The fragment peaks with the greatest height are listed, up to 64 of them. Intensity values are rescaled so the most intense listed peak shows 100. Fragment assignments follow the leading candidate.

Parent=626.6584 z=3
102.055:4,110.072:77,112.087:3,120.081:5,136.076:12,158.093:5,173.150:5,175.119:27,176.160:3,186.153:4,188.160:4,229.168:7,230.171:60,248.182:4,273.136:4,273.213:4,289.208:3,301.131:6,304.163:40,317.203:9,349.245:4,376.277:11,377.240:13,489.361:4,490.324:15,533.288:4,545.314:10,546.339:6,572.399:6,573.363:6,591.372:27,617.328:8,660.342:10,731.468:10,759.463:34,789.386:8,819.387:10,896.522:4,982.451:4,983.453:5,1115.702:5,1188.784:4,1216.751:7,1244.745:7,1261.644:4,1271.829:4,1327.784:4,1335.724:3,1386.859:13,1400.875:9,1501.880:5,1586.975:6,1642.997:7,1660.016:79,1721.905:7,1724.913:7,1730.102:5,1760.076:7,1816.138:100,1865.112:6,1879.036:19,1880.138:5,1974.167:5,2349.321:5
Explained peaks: 175.12 y1 +R, 304.16 y2 +E, 617.33 y5 +VVD, 819.39 y7 +SD, 982.45 y8 +Y, 377.24 b1 +(tmt)-F, 490.32 b2 +I, 591.37 b3 +T, 759.46 b5 +PA, 896.52 b6 +H, 1261.64 b9 +YSD, 158.09 y1-17, 573.36 b3-18, 349.25 a1, 731.47 a5, 102.06 imm E, 110.07 imm H, 112.09 imm R-17, 120.08 imm F, 136.08 imm Y, 230.17 cleaved tag, 983.45 y8 iso1
Leading candidate: (tmt)-FITPAHYSDVVDER (prob. 99%)
Mods: a TMT 6/10/11-plex tag on the N-terminus
Chemical formula: C82[13C]4H129N20[15N]O26
Backbone bonds with an ion: 9 of 13
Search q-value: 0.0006
Observed mass: 1876.953 Da
Residues whose order the peaks leave open: P4-A5, S8-D9, V10-D12

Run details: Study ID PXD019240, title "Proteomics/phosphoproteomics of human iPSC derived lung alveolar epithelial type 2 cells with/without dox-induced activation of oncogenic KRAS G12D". Organism: Homo sapiens. Conditions of this sample: strain: iPSC line with NKX2-1 GFP and SFTPC tdTomato reporters; material: iPSC-derived alveolar epithelial type 2 cells; genotype: doxycycline-inducible KRAS G12D in AAVS1; extract: whole proteome; tmt mix: doxycycline vs vehicle. The digestion used trypsin. For these measurements the instrument was Q Exactive HF-X. Multiply charged fragments may be listed at their singly charged m/z, since the data were charge-deconvoluted.